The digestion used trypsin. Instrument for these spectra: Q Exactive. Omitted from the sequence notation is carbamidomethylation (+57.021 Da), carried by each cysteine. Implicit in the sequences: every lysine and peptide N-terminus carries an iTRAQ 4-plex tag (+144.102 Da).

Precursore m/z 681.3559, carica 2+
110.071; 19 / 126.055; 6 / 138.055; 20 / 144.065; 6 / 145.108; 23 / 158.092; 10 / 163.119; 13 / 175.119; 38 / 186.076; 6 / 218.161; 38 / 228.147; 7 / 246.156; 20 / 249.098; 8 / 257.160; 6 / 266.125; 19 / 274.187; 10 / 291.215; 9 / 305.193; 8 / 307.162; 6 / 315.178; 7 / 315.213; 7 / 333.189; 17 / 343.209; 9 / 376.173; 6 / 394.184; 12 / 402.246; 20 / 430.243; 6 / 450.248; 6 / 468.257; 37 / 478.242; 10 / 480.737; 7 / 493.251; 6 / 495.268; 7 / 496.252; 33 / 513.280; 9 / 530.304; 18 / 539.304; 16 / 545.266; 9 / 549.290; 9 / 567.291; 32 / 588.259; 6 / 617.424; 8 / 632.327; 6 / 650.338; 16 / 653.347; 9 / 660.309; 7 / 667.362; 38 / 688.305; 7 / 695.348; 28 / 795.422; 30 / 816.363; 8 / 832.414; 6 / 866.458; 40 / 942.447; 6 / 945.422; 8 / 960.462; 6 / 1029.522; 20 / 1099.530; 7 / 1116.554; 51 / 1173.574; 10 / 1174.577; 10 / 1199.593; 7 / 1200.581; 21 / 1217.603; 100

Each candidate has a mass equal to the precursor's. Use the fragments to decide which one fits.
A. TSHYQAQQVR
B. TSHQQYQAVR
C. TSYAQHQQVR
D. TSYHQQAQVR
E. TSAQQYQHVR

TSYAQHQQVR, listed as C. Matching the b and y ions to the spectrum gives 11 for A, 6 for B, 17 for C, 11 for D and 7 for E.

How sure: 99%
Peak identities: Imm-H at 110.071 | intact tag at 145.108 | y1-NH3 at 158.092 | y1 at 175.119 | a1 at 218.161 | b1 at 246.156 | y2-NH3 at 257.160 | internal QH at 266.125 | y2 at 274.187 | a2 at 305.193 | b2-H2O at 315.178 | b2 at 333.189 | internal QHQ at 394.184 | y3 at 402.246 | a3 at 468.257 | b3-H2O at 478.242 | b7²⁺ at 480.737 | internal HQQV at 493.251 | b3 at 496.252 | y4-NH3 at 513.280 | y4 at 530.304 | b4 at 567.291 | y5-NH3 at 650.338 | y5 at 667.362 | b5 at 695.348 | y6 at 795.422 | b6 at 832.414 | y7 at 866.458 | b7-H2O at 942.447 | b7 at 960.462 | y8 at 1029.522 | y9-NH3 at 1099.530 | y9 at 1116.554